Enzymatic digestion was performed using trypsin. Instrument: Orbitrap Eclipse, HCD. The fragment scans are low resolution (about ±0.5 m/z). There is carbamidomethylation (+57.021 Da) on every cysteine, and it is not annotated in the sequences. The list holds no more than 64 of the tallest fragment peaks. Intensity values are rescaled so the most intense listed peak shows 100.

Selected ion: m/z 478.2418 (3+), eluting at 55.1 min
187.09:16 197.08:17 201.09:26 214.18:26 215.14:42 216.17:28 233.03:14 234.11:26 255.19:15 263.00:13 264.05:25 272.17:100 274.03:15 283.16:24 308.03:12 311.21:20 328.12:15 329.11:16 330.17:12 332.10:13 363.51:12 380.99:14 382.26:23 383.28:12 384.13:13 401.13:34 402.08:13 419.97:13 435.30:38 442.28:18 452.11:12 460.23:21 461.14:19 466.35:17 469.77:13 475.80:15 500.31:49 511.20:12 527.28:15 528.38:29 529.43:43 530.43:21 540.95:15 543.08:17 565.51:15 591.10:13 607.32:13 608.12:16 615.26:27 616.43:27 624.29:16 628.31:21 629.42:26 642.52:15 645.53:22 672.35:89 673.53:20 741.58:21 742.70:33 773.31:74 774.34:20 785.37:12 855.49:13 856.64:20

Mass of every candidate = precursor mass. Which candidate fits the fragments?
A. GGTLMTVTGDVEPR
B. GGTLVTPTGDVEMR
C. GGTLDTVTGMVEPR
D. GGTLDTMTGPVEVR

Select A (GGTLMTVTGDVEPR).

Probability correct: 99%
Marked peaks: 255.19 y2-NH3, 272.17 y2, 311.21 b4-H2O, 329.11 b4, 401.13 y3, 460.23 b5, 500.31 y4, 615.26 y5, 672.35 y6, 673.53 y6 13C, 773.31 y7, 774.34 y7 13C